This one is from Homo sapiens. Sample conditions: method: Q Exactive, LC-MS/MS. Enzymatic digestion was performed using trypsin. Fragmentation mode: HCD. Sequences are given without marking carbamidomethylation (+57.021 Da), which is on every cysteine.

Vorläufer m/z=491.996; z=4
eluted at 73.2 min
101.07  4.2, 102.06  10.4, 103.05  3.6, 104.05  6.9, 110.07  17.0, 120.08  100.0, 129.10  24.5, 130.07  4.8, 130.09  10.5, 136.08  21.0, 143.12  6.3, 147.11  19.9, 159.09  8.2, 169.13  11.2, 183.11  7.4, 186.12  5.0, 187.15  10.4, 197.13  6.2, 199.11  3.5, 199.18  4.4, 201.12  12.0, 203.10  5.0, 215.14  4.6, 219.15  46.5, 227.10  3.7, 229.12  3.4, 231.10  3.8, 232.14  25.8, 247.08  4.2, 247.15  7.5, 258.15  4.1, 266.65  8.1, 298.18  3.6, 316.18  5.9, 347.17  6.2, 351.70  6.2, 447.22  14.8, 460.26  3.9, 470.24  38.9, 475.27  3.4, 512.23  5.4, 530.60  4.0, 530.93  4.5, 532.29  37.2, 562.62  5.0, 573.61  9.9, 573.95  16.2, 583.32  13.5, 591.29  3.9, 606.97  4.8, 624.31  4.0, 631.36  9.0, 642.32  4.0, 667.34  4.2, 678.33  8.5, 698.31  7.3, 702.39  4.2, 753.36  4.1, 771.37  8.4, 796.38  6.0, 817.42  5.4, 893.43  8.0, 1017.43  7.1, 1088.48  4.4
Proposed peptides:
1) FVEGAREVEMDAVGKDGR (prob. 99%)
Modified residues: none | Explained intensity: 51% | Backbone bonds with an ion: 9 of 17 | Organism: Homo sapiens | Observed mass: 1963.955 Da
Fragment matches: 102.06 imm. E | 104.05 imm. M | 120.08 imm. F | 159.09 y4+++ | 186.12 int. GK | 201.12 int. VE-CO | 219.15 a2 | 229.12 int. VE | 232.14 y2 | 247.08 int. MD | 247.15 b2 | 266.65 y5++ | 316.18 y6++ | 347.17 y3 | 351.70 y7++ | 475.27 y4 | 530.60 y15+++ | 530.93 y15+++ isotope | 532.29 y5 | 573.61 y16+++ | 573.95 y16+++ isotope | 631.36 y6 | 702.39 y7 | 817.42 y8